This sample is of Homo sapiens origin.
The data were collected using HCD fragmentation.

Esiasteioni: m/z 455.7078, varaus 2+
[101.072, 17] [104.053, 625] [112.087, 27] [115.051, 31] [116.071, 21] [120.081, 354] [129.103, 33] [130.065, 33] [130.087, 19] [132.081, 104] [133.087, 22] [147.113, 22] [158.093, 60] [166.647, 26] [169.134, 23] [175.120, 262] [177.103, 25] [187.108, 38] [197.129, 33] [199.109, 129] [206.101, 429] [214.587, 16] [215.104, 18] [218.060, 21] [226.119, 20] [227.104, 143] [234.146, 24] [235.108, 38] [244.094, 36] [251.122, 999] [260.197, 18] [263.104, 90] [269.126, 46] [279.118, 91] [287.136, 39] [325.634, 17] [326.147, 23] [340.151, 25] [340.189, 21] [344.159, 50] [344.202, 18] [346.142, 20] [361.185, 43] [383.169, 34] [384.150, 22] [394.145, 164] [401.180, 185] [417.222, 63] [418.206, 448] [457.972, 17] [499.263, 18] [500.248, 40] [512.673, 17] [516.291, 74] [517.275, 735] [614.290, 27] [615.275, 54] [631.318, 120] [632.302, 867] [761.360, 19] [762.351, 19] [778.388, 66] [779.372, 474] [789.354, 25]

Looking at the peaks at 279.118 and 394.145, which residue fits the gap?
It works out to 115.027, which fits aspartate (D) (residue mass 115.027).

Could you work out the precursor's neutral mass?
909.401 Da, obtained as 2 × (m/z − 1.00728).

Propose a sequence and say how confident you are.
MFDVGGQ[+0.9840]R
Conf.: high, 99%

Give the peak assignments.
m/z 104.053: immonium M
m/z 112.087: immonium R-NH3
m/z 115.051: internal GG
m/z 120.081: immonium F
m/z 158.093: y1-NH3
m/z 175.120: y1
m/z 187.108: internal DV-CO
m/z 215.104: internal DV
m/z 235.108: internal FD-CO
m/z 244.094: internal GGQ[+0.9840]
m/z 251.122: a2
m/z 263.104: internal FD
m/z 279.118: b2
m/z 287.136: y2-NH3
m/z 344.159: y3-NH3
m/z 361.185: y3
m/z 394.145: b3
m/z 401.180: y4-NH3
m/z 418.206: y4
m/z 500.248: y5-NH3
m/z 517.275: y5
m/z 614.290: y6-H2O
m/z 615.275: y6-NH3
m/z 632.302: y6
m/z 761.360: y7-H2O
m/z 762.351: y7-NH3
m/z 779.372: y7